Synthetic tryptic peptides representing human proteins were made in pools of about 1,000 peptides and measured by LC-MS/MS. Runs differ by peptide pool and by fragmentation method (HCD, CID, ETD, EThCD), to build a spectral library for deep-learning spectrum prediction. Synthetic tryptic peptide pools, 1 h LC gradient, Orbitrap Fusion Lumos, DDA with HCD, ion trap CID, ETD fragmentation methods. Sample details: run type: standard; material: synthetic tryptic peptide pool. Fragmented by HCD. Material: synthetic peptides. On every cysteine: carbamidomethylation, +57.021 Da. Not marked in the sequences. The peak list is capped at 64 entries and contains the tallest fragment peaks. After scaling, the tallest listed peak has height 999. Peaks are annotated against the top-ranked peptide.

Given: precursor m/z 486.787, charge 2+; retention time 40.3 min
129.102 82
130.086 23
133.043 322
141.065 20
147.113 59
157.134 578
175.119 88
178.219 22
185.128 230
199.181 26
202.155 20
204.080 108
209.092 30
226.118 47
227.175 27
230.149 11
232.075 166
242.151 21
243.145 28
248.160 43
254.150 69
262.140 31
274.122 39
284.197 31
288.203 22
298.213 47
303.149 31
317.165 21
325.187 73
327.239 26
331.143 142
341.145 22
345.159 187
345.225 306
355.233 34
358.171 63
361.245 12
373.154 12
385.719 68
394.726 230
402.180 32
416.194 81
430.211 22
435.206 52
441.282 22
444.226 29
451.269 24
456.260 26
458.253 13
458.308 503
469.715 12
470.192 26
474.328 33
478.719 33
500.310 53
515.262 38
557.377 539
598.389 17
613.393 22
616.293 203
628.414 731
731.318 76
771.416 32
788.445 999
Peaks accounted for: y1 175.119 | y2 288.203 | y3 345.225 | y4 458.308 | y5 557.377 | y6 628.414 | y7 788.445 | y7++ 394.726 | y8++ 451.269 | b2 185.128 | b3 345.159 | b4 416.194 | b5 515.262 | y4-NH3 441.282 | y7-NH3 771.416 | a2 157.134 | a3 317.165 | internal-CA-CO 204.080 | internal-CA 232.075 | internal-LC 274.122 | internal-AVL 284.197 | internal-CAV 331.143 | internal-LCAV 444.226 | Imm-C(cam) 133.043
Best match: ALCAVLGLR [0.99]
Modifications: only the fixed ones; Formula: C42H77N13O11S; Calculated mass: 971.5586 Da; Intensity explained: 78%; Bond coverage: 8 of 8; Neutral mass: 971.559 Da